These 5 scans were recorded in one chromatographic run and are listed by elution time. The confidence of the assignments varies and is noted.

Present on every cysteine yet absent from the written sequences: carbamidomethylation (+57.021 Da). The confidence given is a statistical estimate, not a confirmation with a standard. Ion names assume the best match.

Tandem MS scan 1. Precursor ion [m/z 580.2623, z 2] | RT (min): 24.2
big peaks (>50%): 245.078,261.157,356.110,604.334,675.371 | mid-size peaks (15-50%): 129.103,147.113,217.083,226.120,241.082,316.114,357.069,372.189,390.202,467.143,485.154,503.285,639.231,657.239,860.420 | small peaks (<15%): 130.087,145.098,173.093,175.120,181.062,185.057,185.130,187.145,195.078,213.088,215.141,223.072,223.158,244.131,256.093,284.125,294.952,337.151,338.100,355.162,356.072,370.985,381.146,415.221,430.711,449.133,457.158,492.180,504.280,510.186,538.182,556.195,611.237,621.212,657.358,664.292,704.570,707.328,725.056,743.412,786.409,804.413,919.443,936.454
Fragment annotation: 129.103 = y1-H2O | 130.087 = y1-NH3 | 145.098 = int. AT-CO | 147.113 = y1 | 173.093 = int. AT | 187.145 = int. TL-CO | 213.088 = a2 | 215.141 = int. TL | 217.083 = int. ED-CO | 223.072 = b2-H2O | 241.082 = b2 | 244.131 = y2-NH3 | 245.078 = int. ED | 261.157 = y2 | 316.114 = int. DEA | 338.100 = b3-H2O | 356.110 = b3 | 372.189 = y3-H2O | 390.202 = y3 | 415.221 = int. EATL | 457.158 = a4 | 467.143 = b4-H2O | 485.154 = b4 | 503.285 = y4 | 538.182 = b5-H2O | 556.195 = b5 | 604.334 = y5 | 639.231 = b6-H2O | 657.239 = b6 | 657.358 = y6-H2O | 675.371 = y6 | 786.409 = y7-H2O | 804.413 = y7 | 919.443 = y8
Top hit: (-17.03)-QEDEATLENK
P(correct): 99%
Modifications: cyclisation to pyroglutamate on the N-terminus
Intensity explained: 80%
Order not shown by the fragments: Q1-E2

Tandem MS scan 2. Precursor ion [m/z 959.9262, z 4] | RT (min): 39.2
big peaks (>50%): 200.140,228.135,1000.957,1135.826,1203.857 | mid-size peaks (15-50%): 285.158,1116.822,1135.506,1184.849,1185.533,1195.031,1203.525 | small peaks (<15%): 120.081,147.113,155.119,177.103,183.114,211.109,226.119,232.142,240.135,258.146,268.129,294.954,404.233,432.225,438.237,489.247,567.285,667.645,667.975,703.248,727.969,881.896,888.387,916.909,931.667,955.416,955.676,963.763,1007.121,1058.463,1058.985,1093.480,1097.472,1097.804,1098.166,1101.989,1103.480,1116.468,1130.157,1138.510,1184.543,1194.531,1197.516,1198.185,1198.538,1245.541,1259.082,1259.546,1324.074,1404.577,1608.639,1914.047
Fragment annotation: 120.081 = imm F | 147.113 = y1 | 200.140 = a2 | 211.109 = b2-NH3 | 228.135 = b2 | 240.135 = int. PAA | 258.146 = y2-NH3 | 268.129 = b3-NH3 | 285.158 = b3 | 404.233 = a4 | 432.225 = b4 | 438.237 = y3 | 489.247 = b5 | 567.285 = y4 | 667.645 = y17^3 | 667.975 = y17^3 isotope | 916.909 = y15^2 | 955.416 = prec-NH3^4 | 955.676 = prec-NH3^4 isotope | 1000.957 = y17^2 | 1058.463 = y18^2 | 1093.480 = y19-NH3^2 | 1097.472 = y30^3 | 1097.804 = y30^3 isotope | 1101.989 = y19^2 | 1116.468 = y31^3 | 1135.506 = y32^3 | 1185.533 = y22-H2O^2 | 1194.531 = y22^2 | 1195.031 = y22^2 isotope | 1203.525 = y34^3 | 1203.857 = y34^3 isotope
Top hit: NLGFGGGSEENKEEGGASDPAAAQGMTREEYEEYQK picked at isotope +1
P(correct): 85%
Alternatives: anything else, 15%
Modifications: none
Intensity explained: 67%
Order not shown by the fragments: N1-L2, G7-E14, G15-A17, P20-A21, A22-E32, Y34-Q35

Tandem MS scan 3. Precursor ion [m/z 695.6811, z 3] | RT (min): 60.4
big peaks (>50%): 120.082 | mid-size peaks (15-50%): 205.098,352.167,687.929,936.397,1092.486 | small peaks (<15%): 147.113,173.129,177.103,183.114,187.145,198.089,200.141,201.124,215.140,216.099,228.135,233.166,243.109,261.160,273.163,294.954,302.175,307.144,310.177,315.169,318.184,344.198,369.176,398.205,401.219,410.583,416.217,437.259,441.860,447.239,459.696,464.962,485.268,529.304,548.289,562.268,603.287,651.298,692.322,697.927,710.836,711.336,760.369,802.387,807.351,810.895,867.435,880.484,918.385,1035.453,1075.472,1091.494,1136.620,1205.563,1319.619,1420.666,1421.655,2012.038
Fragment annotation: 120.082 = imm F | 147.113 = y1 | 173.129 = int. TV-CO | 177.103 = a2 | 183.114 = int. TV-H2O | 187.145 = int. LT-CO | 198.089 = int. TN-H2O | 200.141 = int. NL-CO | 201.124 = int. TV | 205.098 = b2 | 215.140 = int. LT | 216.099 = int. TN | 228.135 = int. NL | 233.166 = int. FL-CO | 261.160 = int. FL | 302.175 = int. TVT | 310.177 = y2 | 315.169 = int. VTN | 318.184 = int. GFL | 352.167 = b3 | 416.217 = int. TVTN | 447.239 = y3 | 459.696 = y7-H2O^2 | 548.289 = b5-H2O | 603.287 = y10^2 | 651.298 = y11-H2O^2 | 692.322 = y5 | 710.836 = y12^2 | 711.336 = y12^2 isotope | 760.369 = y13^2 | 802.387 = y14-NH3^2 | 807.351 = y6 | 810.895 = y14^2 | 867.435 = y15^2 | 918.385 = y7-H2O | 936.397 = y7 | 1035.453 = y8 | 1075.472 = y9-NH3 | 1092.486 = y9 | 1205.563 = y10 | 1319.619 = y11 | 1420.666 = y12
Top hit: FGFLTVTNLGVEN(+0.98)MNHYK
P(correct): 60%
Alternatives: FGFLTVTNLGVENMN(+0.98)HYK, 35%
The doubt is over which residue is modified.

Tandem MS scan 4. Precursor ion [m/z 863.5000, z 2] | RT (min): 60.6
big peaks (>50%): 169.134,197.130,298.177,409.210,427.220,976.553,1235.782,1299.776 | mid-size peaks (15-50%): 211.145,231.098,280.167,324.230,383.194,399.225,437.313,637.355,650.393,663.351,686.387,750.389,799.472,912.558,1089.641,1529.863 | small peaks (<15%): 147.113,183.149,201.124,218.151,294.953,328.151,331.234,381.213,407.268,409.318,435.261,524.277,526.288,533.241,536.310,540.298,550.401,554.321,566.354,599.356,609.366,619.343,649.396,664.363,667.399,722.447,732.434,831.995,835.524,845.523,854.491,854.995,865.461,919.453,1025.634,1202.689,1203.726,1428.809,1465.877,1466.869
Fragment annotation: 147.113 = y1 | 169.134 = a2 | 183.149 = int. PL-CO | 197.130 = b2 | 201.124 = y2-NH3 | 211.145 = int. PL | 218.151 = y2 | 231.098 = int. TE | 280.167 = b3-H2O | 298.177 = b3 | 324.230 = int. PLL | 328.151 = int. TEP | 331.234 = y3 | 399.225 = a4 | 409.210 = b4-H2O | 427.220 = b4 | 437.313 = int. PLLL | 524.277 = b5 | 536.310 = y10-H2O^2 | 550.401 = int. PLLLL | 599.356 = y6-CH4SO | 609.366 = a6 | 619.343 = b6-H2O | 637.355 = b6 | 650.393 = y12^2 | 663.351 = y6 | 686.387 = y7-CH4SO | 732.434 = b7-H2O | 750.389 = y7 | 799.472 = y8-CH4SO | 845.523 = b8-H2O | 854.491 = prec-H2O^2 | 854.995 = prec-NH3^2 | 912.558 = y9-CH4SO | 976.553 = y9 | 1025.634 = y10-CH4SO | 1089.641 = y10 | 1235.782 = y12-CH4SO | 1299.776 = y12 | 1428.809 = y13 | 1465.877 = y14-CH4SO | 1466.869 = y14-CH4SO isotope | 1529.863 = y14
Top hit: PVTEPLLLLSGM(+15.99)QLAK
P(correct): 99%
Modifications: oxidation on M12
Intensity explained: 86%
Order not shown by the fragments: P1-V2, G11-Q13

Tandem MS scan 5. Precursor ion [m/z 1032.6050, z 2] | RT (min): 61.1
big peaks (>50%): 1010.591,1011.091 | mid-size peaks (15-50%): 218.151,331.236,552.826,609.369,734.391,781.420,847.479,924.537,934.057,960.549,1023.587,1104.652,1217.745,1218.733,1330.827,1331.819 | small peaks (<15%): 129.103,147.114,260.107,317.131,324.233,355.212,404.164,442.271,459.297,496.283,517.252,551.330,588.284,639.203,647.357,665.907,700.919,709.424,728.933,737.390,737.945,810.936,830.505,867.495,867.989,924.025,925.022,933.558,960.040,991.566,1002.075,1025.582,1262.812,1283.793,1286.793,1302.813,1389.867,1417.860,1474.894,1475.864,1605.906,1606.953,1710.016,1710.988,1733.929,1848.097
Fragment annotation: 129.103 = y1-H2O | 147.114 = y1 | 218.151 = y2 | 260.107 = int. MQ | 317.131 = int. GMQ | 324.233 = int. PLL | 331.236 = y3 | 355.212 = b3 | 404.164 = int. SGMQ | 442.271 = y4-NH3 | 459.297 = y4 | 496.283 = b9^2 | 551.330 = b5 | 552.826 = b10^2 | 609.369 = b11^2 | 647.357 = y6 | 665.907 = b12^2 | 700.919 = b13-NH3^2 | 709.424 = b13^2 | 728.933 = b14-H2O^2 | 734.391 = y7 | 737.945 = b14^2 | 781.420 = b7 | 847.479 = y8 | 867.495 = b16^2 | 924.025 = b17^2 | 924.537 = y17-H2O^2 | 925.022 = y17-NH3^2 | 933.558 = y17^2 | 960.549 = y9 | 991.566 = b9 | 1023.587 = prec-H2O^2 | 1104.652 = b10 | 1217.745 = b11 | 1283.793 = y12 | 1330.827 = b12 | 1417.860 = b13 | 1474.894 = b14 | 1605.906 = b15 | 1710.016 = y16 | 1733.929 = b16 | 1848.097 = y17-H2O
Top hit: TPRPVTEPLLLLSGMQLAK
P(correct): 99%
Modifications: none
Intensity explained: 59%
Order not shown by the fragments: T1-P2, P4-V5, T6-E7, P8-L9

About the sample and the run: The sample was taken from Homo sapiens. The digestion used trypsin. Ion dissociation was performed by HCD.